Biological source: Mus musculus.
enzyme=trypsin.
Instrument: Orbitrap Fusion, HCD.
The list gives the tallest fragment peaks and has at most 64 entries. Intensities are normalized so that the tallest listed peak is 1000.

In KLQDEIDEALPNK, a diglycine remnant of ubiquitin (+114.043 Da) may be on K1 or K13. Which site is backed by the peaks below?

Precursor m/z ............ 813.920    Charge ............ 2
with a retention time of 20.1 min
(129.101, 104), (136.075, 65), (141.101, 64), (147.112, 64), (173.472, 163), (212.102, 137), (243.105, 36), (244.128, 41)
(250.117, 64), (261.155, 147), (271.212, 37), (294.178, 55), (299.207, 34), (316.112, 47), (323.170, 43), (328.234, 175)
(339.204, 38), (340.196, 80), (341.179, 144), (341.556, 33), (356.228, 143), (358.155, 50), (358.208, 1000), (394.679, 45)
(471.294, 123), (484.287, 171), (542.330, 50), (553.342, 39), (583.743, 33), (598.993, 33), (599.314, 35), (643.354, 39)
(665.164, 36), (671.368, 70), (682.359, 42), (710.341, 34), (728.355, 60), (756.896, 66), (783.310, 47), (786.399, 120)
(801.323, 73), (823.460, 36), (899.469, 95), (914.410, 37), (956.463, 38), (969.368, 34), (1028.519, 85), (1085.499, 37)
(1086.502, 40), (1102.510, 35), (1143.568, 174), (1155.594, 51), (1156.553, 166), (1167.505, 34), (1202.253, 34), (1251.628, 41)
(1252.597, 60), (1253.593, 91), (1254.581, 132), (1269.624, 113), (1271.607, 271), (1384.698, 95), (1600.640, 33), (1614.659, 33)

The site of modification is K1; the peptide is K(+114.04)LQDEIDEALPNK. The modification must be on K1, not on K13, to fit y3 at 358.208, b3 at 484.287 and y11 at 1271.607.

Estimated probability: 0.99
Annotated peaks:
- y1, 147.112
- y2, 261.155
- y3, 358.208
- y4, 471.294
- y5, 542.330
- y6, 671.368
- y7, 786.399
- y8, 899.469
- y9, 1028.519
- y11, 1271.607
- y12, 1384.698
- b2, 356.228
- b3, 484.287
- b4, 599.314
- b5, 728.355
- b7, 956.463
- b8, 1085.499
- b9, 1156.553
- b10, 1269.624
- y1-H2O, 129.101
- y2-NH3, 244.128
- y3-H2O, 340.196
- y3-NH3, 341.179
- y11-H2O, 1253.593
- y11-NH3, 1254.581
- b2-NH3, 339.204
- b5-H2O, 710.341
- b10-H2O, 1251.628
- b10-NH3, 1252.597
- a2, 328.234
- internal PN, 212.102
- internal DEA, 316.112
- b8 iso1, 1086.502